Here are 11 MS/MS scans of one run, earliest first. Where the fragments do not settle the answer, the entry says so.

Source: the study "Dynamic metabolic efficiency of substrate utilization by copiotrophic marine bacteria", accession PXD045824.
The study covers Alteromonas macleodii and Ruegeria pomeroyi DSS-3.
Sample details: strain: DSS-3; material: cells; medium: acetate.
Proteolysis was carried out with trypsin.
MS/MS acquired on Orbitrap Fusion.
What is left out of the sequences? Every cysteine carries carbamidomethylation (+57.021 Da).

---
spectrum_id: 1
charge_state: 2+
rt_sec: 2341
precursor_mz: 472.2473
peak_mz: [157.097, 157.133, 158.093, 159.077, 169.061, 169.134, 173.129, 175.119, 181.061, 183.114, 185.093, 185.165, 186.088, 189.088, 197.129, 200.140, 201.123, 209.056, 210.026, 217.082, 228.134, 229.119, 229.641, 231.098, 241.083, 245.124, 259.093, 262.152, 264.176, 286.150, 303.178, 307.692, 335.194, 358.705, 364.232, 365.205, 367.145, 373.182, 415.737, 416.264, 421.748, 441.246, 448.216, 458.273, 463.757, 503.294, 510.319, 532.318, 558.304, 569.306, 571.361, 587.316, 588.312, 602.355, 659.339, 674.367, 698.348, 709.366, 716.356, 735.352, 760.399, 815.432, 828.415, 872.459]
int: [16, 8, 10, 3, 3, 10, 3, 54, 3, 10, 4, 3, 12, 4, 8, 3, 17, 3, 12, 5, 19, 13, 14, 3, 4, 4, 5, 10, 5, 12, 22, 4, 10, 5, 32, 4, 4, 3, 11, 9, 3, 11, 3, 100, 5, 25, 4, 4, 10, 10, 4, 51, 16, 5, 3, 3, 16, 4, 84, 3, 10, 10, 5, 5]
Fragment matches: 175.119 (y1) | 262.152 (y2) | 458.273 (y4) | 229.641 (y4++) | 587.316 (y5) | 716.356 (y6) | 815.432 (y7) | 872.459 (y8) | 228.134 (b3) | 158.093 (y1-NH3) | 245.124 (y2-NH3) | 441.246 (y4-NH3) | 569.306 (y5-H2O) | 698.348 (y6-H2O) | 200.140 (a3) | 157.097 (internal-GV) | 169.134 (internal-PV-CO) | 197.129 (internal-PV) | 201.123 (internal-VE-CO) | 229.119 (internal-VE) | 231.098 (internal-EE-CO) | 241.083 (internal-EE-H2O) | 259.093 (internal-EE)
Proposed peptides:
1) AGVEEPVSR (99%)
Modifications: none; Molecular formula: C39H66N12O15; Calculated mass: 942.4771 Da; Share of listed intensity explained: 61%; Residues the ladder does not order: P6-V7

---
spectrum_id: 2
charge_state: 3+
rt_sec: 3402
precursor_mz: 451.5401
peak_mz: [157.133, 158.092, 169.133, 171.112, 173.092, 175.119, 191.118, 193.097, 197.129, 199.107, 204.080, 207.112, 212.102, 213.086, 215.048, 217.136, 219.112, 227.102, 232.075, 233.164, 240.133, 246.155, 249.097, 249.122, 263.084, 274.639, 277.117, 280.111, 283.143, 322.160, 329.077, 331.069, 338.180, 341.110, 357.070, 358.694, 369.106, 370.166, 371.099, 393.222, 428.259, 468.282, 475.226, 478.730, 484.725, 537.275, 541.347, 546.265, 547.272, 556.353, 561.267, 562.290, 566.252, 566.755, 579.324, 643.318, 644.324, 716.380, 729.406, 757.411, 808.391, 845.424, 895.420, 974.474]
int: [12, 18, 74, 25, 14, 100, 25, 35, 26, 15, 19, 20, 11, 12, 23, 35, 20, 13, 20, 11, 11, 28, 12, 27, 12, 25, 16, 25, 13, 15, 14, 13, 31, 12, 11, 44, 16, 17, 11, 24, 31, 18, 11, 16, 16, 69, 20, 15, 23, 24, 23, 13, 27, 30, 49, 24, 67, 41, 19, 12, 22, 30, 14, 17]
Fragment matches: 175.119 (y1) | 338.180 (y2) | 579.324 (y4) | 716.380 (y5) | 358.694 (y5++) | 845.424 (y6) | 974.474 (y7) | 561.267 (y8++) | 232.075 (b2) | 158.092 (y1-NH3) | 562.290 (y4-NH3) | 478.730 (y7-H2O++) | 204.080 (a2)
Proposed peptides:
1) ACFEEHQIYR (99%)
Modifications: only the fixed ones; Molecular formula: C59H85N17O18S; Calculated mass: 1351.5979 Da; Share of listed intensity explained: 27%; Residues the ladder does not order: A1-C2, Q7-I8

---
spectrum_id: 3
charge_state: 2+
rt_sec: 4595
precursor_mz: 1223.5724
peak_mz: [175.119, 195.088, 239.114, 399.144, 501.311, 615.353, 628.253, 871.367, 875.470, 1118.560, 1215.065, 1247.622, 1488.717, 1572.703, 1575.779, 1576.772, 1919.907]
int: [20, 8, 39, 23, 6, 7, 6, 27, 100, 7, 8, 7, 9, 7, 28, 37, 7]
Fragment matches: 175.119 (y1) | 501.311 (y4) | 615.353 (y5) | 875.470 (y7) | 1118.560 (y9) | 1247.622 (y10) | 1488.717 (y12) | 1575.779 (y13) | 239.114 (b2) | 399.144 (b3) | 628.253 (b5) | 871.367 (b8) | 1215.065 (precursor-NH3++) | 1576.772 (y13 13C)
Proposed peptides:
1) THCQTSGVSLQEQDPYNNVIR (99%)
Modifications: only the fixed ones; Molecular formula: C101H160N32O37S; Calculated mass: 2445.1343 Da; Share of listed intensity explained: 94%; Residues the ladder does not order: T1-H2, Q4-T5, S6-V8, L10-Q11, Q13-D14, P15-Y16, N18-I20

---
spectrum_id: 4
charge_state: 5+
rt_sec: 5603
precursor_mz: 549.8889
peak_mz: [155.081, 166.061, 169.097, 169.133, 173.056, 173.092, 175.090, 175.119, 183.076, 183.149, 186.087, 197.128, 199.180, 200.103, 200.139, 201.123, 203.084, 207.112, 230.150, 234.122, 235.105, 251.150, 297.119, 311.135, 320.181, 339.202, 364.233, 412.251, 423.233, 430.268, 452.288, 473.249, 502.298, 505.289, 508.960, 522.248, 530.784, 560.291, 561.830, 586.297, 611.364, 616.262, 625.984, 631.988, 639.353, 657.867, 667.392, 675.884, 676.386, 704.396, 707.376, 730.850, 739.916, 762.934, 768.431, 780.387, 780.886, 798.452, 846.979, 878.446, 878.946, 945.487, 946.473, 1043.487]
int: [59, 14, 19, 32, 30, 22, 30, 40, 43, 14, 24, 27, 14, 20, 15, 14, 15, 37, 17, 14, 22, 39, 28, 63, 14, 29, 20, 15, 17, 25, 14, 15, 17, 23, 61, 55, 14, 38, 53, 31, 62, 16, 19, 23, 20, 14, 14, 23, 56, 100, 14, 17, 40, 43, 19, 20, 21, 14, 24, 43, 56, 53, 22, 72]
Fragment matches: 175.119 (y1) | 423.233 (y3) | 560.291 (y4) | 1043.487 (y9) | 522.248 (y9++) | 586.297 (y10++) | 730.850 (y13++) | 780.387 (y14++) | 878.446 (y16++) | 183.076 (b2-H2O) | 311.135 (b3-H2O) | 173.092 (a2) | 364.233 (internal-LIH) | 780.886 (y14++ 13C) | 878.946 (y16++ 13C)
Proposed peptides:
1) EAQANLLIHPVVGMTKPGDVDHFTR (90%)
Modifications: none; Molecular formula: C121H193N35O36S; Calculated mass: 2744.4068 Da; Share of listed intensity explained: 29%; Residues the ladder does not order: E1-H9, P10-V11, G13-T15, P17-D21, F23-T24

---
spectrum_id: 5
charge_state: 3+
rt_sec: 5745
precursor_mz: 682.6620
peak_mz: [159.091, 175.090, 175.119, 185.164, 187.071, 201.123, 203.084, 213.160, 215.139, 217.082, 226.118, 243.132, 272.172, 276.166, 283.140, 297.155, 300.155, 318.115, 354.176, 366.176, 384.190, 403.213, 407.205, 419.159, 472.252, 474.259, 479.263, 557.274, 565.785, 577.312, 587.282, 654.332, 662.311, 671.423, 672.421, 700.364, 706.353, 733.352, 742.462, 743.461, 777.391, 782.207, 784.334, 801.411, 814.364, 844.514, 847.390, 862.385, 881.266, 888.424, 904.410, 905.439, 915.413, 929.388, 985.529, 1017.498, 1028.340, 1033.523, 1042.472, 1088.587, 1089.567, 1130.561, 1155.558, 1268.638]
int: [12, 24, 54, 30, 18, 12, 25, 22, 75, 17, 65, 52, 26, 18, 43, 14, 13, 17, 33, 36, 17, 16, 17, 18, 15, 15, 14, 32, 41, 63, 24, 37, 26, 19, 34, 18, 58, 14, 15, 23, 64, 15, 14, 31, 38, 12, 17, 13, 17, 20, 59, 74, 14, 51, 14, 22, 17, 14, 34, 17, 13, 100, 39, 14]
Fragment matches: 175.119 (y1) | 276.166 (y2) | 557.274 (y5) | 654.332 (y6) | 814.364 (y7) | 929.388 (y8) | 1042.472 (y9) | 1155.558 (y10) | 1268.638 (y11) | 243.132 (b2) | 215.139 (a2)
Proposed peptides:
1) LEADSDFILIDCPGSHTR (90%)
Modifications: only the fixed ones; Molecular formula: C87H136N24O31S; Calculated mass: 2044.9524 Da; Share of listed intensity explained: 24%; Residues the ladder does not order: L1-E2, A3-F7, G14-H16
Likely co-fragmented peptide: MADTPGQTLPQQAEGLMTR/3 at m/z 682.33, with 203.084 (b2) | 407.205 (y3) | 419.159 (b4) | 577.312 (y5) | 706.353 (y6) | 777.391 (y7) | 1130.561 (y10)

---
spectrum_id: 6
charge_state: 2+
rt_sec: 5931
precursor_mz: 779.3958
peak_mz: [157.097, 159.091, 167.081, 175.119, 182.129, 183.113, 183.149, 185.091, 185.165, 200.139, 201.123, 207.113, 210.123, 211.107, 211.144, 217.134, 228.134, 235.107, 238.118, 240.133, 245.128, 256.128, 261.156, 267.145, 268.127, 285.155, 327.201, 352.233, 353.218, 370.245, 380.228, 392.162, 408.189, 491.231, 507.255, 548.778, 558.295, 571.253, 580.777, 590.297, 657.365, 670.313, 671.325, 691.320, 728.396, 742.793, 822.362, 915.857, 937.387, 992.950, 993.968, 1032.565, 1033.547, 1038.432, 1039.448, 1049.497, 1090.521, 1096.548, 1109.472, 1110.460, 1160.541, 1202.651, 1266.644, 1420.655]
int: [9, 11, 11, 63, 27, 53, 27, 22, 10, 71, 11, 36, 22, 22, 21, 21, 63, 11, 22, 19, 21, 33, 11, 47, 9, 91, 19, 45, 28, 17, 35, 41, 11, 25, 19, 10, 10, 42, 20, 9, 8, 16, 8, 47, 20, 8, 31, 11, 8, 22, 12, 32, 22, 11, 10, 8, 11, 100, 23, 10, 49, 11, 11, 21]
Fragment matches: 261.156 (y2) | 408.189 (y3) | 571.253 (y4) | 670.313 (y5) | 1160.541 (y9) | 580.777 (y9++) | 228.134 (b2) | 285.155 (b3) | 507.255 (y4-CH4SO) | 1096.548 (y9-CH4SO) | 548.778 (y9-CH4SO++) | 1266.644 (y11-CH4SO) | 210.123 (b2-H2O) | 211.107 (b2-NH3) | 267.145 (b3-H2O) | 268.127 (b3-NH3) | 380.228 (b4-H2O) | 200.139 (a2) | 392.162 (internal-PFM[Oxidation]) | 491.231 (internal-PFM[Oxidation]V) | 590.297 (internal-PFM[Oxidation]VV)
Proposed peptides:
1) QVGIPFM[Oxidation]VVYM[Oxidation]NK (99%)
Modifications: oxidation on M7 and oxidation on M11; Molecular formula: C71H112N16O19S2; Calculated mass: 1556.7731 Da; Share of listed intensity explained: 45%; Residues the ladder does not order: Q1-V2, P5-V8, N12-K13

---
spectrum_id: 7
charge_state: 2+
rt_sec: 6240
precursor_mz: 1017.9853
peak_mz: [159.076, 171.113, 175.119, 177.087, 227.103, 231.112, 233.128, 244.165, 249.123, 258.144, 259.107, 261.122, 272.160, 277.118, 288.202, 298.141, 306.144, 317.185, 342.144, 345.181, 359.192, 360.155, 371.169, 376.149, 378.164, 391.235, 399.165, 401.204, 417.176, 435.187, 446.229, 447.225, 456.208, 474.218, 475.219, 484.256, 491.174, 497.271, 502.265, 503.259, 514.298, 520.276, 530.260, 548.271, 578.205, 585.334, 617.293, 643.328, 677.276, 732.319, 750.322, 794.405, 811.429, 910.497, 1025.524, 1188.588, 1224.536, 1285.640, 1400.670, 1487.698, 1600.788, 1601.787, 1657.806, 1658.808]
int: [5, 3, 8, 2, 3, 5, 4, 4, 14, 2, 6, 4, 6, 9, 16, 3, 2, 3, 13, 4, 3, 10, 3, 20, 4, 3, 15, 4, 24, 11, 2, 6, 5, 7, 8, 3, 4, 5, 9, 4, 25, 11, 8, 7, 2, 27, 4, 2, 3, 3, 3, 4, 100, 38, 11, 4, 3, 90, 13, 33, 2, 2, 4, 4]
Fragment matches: 175.119 (y1) | 288.202 (y2) | 514.298 (y4) | 585.334 (y5) | 811.429 (y7) | 910.497 (y8) | 1025.524 (y9) | 1188.588 (y10) | 1285.640 (y11) | 643.328 (y11++) | 1400.670 (y12) | 1487.698 (y13) | 1600.788 (y14) | 1657.806 (y15) | 277.118 (b2) | 378.164 (b3) | 435.187 (b4) | 548.271 (b5) | 750.322 (b7) | 1224.536 (b11) | 497.271 (y4-NH3) | 794.405 (y7-NH3) | 259.107 (b2-H2O) | 360.155 (b3-H2O) | 417.176 (b4-H2O) | 530.260 (b5-H2O) | 617.293 (b6-H2O) | 732.319 (b7-H2O) | 249.123 (a2) | 520.276 (a5) | 159.076 (internal-TG) | 171.113 (internal-GI) | 227.103 (internal-PE) | 233.128 (internal-PY-CO) | 258.144 (internal-GIS) | 261.122 (internal-PY) | 272.160 (internal-TGI) | 298.141 (internal-PEA) | 306.144 (internal-FTG) | 359.192 (internal-TGIS) | 376.149 (internal-DPY) | 475.219 (internal-PYDV) | 491.174 (internal-DPYD) | 1601.787 (y14 13C) | 1658.808 (y15 13C)
Proposed peptides:
1) EFTGISDPYDVPEAPELR (99%)
Modifications: none; Molecular formula: C91H135N21O32; Calculated mass: 2033.9582 Da; Share of listed intensity explained: 85%; Residues the ladder does not order: E1-F2, P12-E13, P15-E16

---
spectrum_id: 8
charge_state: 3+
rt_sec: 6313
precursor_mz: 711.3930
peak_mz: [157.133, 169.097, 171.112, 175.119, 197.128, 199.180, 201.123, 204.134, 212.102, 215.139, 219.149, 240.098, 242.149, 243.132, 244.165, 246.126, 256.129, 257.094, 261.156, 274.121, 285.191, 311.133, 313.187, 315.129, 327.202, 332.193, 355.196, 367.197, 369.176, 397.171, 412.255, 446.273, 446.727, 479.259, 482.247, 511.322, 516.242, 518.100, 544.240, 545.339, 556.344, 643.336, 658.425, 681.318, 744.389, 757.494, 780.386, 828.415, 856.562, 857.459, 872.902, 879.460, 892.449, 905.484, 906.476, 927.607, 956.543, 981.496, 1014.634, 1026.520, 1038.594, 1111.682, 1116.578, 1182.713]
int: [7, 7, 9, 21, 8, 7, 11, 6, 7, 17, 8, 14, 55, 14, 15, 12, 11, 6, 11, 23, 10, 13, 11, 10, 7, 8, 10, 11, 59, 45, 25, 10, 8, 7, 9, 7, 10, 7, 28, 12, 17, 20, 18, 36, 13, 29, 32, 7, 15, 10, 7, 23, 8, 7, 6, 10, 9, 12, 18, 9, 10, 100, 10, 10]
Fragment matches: 244.165 (y2) | 412.255 (y4) | 511.322 (y5) | 1038.594 (y11) | 981.496 (b12) | 892.449 (b11-H2O)
Proposed peptides:
1) IPGGVGGDVGTALGATGIQVPAPK (60%)

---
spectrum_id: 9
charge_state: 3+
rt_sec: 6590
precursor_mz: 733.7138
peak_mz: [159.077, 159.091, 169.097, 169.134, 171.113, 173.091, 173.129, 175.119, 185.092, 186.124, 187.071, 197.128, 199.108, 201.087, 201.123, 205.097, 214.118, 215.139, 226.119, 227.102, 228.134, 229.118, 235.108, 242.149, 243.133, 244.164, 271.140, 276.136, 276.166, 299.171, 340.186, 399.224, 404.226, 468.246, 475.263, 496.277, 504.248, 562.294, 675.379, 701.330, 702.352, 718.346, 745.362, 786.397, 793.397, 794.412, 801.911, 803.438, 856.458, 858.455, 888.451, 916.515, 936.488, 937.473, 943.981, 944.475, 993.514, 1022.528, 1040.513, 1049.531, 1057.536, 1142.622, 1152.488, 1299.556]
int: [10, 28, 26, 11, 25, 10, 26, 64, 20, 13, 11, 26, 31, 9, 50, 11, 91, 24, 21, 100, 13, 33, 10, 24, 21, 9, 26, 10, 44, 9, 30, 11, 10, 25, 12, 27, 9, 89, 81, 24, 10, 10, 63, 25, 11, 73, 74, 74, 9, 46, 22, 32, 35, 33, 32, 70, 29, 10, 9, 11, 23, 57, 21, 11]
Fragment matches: 175.119 (y1) | 404.226 (y3) | 475.263 (y4) | 562.294 (y5) | 675.379 (y6) | 803.438 (y7) | 916.515 (y8) | 1142.622 (y10) | 201.123 (b2) | 718.346 (b7) | 1057.536 (b10) | 701.330 (b7-NH3) | 1040.513 (b10-NH3) | 173.129 (a2) | 271.140 (internal-VGN) | 340.186 (internal-PEL) | 468.246 (internal-PEIQ)
Proposed peptides:
1) TVGNFQAPELPEIQLSATQR (90%)
Modifications: none; Molecular formula: C96H155N27O32; Calculated mass: 2198.1331 Da; Share of listed intensity explained: 34%; Residues the ladder does not order: T1-V2, G3-A7, P8-L10, P11-E12, T18-Q19

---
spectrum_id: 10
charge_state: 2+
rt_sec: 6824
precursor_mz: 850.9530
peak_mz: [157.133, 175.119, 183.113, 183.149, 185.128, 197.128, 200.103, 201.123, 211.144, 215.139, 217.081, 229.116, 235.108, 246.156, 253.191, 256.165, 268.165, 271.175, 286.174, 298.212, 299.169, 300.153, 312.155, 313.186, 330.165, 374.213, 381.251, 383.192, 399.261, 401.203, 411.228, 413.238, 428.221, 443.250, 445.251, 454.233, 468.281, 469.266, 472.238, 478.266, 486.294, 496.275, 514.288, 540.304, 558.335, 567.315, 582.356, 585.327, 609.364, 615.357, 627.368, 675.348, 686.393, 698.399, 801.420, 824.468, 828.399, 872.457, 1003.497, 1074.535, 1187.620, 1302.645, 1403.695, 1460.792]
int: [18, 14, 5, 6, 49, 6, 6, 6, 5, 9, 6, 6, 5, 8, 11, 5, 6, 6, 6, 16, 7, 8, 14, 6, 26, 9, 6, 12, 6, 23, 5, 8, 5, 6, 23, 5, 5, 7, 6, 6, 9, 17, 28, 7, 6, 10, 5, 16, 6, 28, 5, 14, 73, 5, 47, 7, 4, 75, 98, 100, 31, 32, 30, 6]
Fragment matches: 175.119 (y1) | 246.156 (y2) | 374.213 (y3) | 445.251 (y4) | 558.335 (y5) | 615.357 (y6) | 686.393 (y7) | 801.420 (y8) | 872.457 (y9) | 1003.497 (y10) | 1074.535 (y11) | 1187.620 (y12) | 1302.645 (y13) | 1403.695 (y14) | 185.128 (b2) | 298.212 (b3) | 399.261 (b4) | 514.288 (b5) | 627.368 (b6) | 428.221 (y4-NH3) | 381.251 (b4-H2O) | 496.275 (b5-H2O) | 609.364 (b6-H2O) | 157.133 (a2) | 486.294 (a5) | 197.128 (internal-LT-H2O) | 200.103 (internal-AQ) | 201.123 (internal-DL-CO) | 215.139 (internal-LT) | 217.081 (internal-TD) | 229.116 (internal-DL) | 268.165 (internal-ALT-H2O) | 286.174 (internal-ALT) | 300.153 (internal-DLA) | 312.155 (internal-LTD-H2O) | 313.186 (internal-IAQ) | 330.165 (internal-LTD) | 401.203 (internal-ALTD) | 443.250 (internal-LTDL)
Proposed peptides:
1) LALTDLAMADAGIAQAR (99%)
Modifications: none; Molecular formula: C72H125N21O24S; Calculated mass: 1699.8927 Da; Share of listed intensity explained: 83%; Residues the ladder does not order: L1-A2

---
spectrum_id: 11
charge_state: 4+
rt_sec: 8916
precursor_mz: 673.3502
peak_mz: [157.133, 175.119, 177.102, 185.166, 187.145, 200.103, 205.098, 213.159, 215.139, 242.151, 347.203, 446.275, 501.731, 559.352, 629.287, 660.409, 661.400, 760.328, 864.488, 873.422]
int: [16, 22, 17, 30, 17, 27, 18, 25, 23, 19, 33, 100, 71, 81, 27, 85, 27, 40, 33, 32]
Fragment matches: 175.119 (y1) | 347.203 (y3) | 446.275 (y4) | 559.352 (y5) | 660.409 (y6) | 864.488 (y8) | 629.287 (b7) | 760.328 (b8) | 873.422 (b9) | 501.731 (b10++) | 177.102 (internal-GF-CO) | 185.166 (internal-VL-CO) | 187.145 (internal-TL-CO) | 200.103 (internal-AQ) | 205.098 (internal-GF) | 213.159 (internal-VL) | 215.139 (internal-TL)
Proposed peptides:
1) DADKGAAMLEAAQVLVDQGFTLVATR (90%)
Modifications: none; Molecular formula: C116H192N32O39S; Calculated mass: 2689.3745 Da; Share of listed intensity explained: 92%; Residues the ladder does not order: D1-A7, A11-Q18, G19-F20, A24-T25